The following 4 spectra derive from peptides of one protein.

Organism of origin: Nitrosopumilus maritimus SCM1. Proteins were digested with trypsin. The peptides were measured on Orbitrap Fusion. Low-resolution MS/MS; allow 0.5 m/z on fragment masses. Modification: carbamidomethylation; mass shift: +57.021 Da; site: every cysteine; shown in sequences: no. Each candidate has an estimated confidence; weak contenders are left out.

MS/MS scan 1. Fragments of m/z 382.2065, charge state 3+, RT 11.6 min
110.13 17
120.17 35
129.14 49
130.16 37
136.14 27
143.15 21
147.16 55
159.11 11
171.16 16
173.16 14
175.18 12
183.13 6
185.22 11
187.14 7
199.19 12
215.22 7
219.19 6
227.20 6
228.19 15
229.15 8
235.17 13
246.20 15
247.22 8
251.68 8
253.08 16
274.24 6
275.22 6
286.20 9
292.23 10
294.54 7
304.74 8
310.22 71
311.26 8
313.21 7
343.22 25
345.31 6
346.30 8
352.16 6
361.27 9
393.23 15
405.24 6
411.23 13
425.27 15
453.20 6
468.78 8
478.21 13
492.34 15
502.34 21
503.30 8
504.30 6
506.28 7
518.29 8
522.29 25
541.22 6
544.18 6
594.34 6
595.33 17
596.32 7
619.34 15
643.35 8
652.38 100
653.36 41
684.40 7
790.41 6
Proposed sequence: SIHDSLM(ox)VVK, near certain
Ion assignments: 110.13 (imm(H)) | 129.14 (y1-H2O) | 147.16 (y1) | 173.16 (a2 or y3(2+)) | 183.13 (b2-H2O) | 227.20 (b4(2+)) | 228.19 (y2-H2O) | 246.20 (y2) | 310.22 (a3) | 345.31 (y3) | 425.27 (a4) | 453.20 (b4) | 492.34 (y4) | 522.29 (b5-H2O)

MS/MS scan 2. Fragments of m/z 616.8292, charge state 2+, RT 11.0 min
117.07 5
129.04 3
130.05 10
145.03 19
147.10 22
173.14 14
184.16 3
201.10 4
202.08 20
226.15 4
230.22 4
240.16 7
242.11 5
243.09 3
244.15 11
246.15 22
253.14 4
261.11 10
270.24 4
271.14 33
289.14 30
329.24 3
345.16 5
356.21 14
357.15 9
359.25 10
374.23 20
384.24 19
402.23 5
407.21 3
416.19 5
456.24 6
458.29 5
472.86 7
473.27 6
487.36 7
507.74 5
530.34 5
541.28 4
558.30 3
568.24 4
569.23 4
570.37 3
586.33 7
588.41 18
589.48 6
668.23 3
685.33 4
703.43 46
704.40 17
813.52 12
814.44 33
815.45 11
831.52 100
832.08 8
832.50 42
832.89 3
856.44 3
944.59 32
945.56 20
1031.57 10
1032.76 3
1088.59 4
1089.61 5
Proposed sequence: SGGSIQDTQIVK, near certain
Ion assignments: 117.07 (a2) | 129.04 (y1-H2O) | 130.05 (y1-NH3) | 145.03 (b2) | 147.10 (y1) | 184.16 (b3-H2O) | 202.08 (b3) | 246.15 (y2) | 261.11 (a4) | 271.14 (b4-H2O) | 289.14 (b4) | 359.25 (y3) | 374.23 (a5) | 384.24 (b5-H2O) | 402.23 (b5) | 416.19 (y7(2+)) | 472.86 (y8(2+)) | 487.36 (y4) | 530.34 (b6) | 588.41 (y5) | 589.48 (y5+i) | 685.33 (y6-H2O) | 703.43 (y6) | 704.40 (y6+i) | 813.52 (y7-H2O) | 814.44 (y7-NH3) | 815.45 (y7-NH3+i) | 831.52 (y7) | 856.44 (b9-H2O) | 944.59 (y8) | 945.56 (y8+i) | 1031.57 (y9) | 1032.76 (y9+i) | 1088.59 (y10)

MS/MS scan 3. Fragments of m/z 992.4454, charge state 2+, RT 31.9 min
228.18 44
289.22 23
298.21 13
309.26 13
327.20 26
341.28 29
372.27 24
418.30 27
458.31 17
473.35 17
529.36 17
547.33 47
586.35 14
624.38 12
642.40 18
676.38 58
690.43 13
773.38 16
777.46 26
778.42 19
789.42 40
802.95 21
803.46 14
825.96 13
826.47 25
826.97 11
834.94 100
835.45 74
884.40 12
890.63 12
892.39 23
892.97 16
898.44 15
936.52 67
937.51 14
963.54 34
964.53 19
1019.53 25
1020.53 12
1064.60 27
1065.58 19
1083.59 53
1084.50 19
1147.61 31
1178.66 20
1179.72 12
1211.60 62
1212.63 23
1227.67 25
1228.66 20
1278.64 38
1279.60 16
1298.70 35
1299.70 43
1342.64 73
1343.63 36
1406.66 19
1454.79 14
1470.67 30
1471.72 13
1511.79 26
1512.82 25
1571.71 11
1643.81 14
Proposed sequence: ISDPTQMQM(ox)FLEEENR, near certain
Ion assignments: 289.22 (y2) | 298.21 (b3-H2O) | 418.30 (y3) | 529.36 (y4-H2O) | 547.33 (y4) | 624.38 (b6-H2O) | 642.40 (b6) | 676.38 (y5) | 773.38 (b7) | 789.42 (y6) | 825.96 (y13-H2O(2+)) | 834.94 (y13(2+)) | 884.40 (b8-NH3) | 892.39 (y14(2+)) | 936.52 (y7) | 937.51 (y7+i) | 1083.59 (y8) | 1084.50 (y8+i) | 1211.60 (y9) | 1212.63 (y9+i) | 1342.64 (y10) | 1343.63 (y10+i) | 1470.67 (y11) | 1471.72 (y11+i) | 1571.71 (y12)

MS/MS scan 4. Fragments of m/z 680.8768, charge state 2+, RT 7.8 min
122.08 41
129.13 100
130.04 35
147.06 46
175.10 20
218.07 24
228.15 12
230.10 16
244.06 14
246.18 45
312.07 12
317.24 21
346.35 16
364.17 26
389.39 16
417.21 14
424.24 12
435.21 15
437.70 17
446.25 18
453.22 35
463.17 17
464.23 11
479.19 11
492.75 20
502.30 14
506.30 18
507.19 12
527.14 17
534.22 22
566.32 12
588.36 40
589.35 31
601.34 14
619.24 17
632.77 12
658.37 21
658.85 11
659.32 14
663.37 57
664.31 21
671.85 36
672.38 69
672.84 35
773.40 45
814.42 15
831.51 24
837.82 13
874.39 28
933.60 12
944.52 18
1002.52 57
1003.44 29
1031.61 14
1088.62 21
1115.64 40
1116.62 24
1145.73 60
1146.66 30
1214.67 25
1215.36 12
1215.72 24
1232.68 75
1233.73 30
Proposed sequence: KSGGSIQDTQIVK, near certain
Ion assignments: 129.13 (y1-H2O) | 147.06 (y1) | 228.15 (y2-H2O) | 246.18 (y2) | 417.21 (b5) | 437.70 (b9(2+)) | 588.36 (y5) | 658.37 (b7) | 671.85 (prec-H2O(2+)) | 773.40 (b8) | 814.42 (y7-NH3) | 831.51 (y7) | 874.39 (b9) | 944.52 (y8) | 1002.52 (b10) | 1003.44 (b10+i) | 1031.61 (y9) | 1088.62 (y10) | 1115.64 (b11) | 1116.62 (b11+i) | 1145.73 (y11) | 1146.66 (y11+i) | 1214.67 (b12) | 1232.68 (y12) | 1233.73 (y12+i)

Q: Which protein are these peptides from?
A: Thermosome (Nmar_1577, A9A5Z5).

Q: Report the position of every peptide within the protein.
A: KSGGSIQDTQIVK (208-220), SGGSIQDTQIVK (209-220), ISDPTQMQMFLEEENR (262-277), SIHDSLMVVK (393-402).

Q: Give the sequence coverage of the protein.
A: 39 of 540 residues; coverage 7%.